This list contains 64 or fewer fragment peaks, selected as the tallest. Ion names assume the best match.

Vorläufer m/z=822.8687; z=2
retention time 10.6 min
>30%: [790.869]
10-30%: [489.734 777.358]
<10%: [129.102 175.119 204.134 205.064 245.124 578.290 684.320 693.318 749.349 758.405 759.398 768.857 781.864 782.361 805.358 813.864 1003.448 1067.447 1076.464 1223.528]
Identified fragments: [(175.119, "y1"), (578.290, "y5"), (693.318, "y6"), (489.734, "y8(2+)"), (749.349, "y13(2+)"), (205.064, "b2"), (1067.447, "b9"), (245.124, "y2-NH3"), (1076.464, "y9-NH3"), (1223.528, "y10-NH3"), (1003.448, "b9-CH4SO"), (790.869, "parent-CH4SO(2+)"), (813.864, "parent-H2O(2+)")]
Best match: M[Oxidation]GSIFDREDQTSSR (very likely)
Molecular formula: C65H105N21O27S | Monoisotopic mass: 1643.7209 Da | Precursor error: +1.2 ppm | Explained intensity: 81% | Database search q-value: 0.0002 | Precursor neutral mass: 1643.723 Da

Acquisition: Experimental condition: strain: H9c2. Proteolytic enzyme: trypsin. The method of fragmentation was HCD.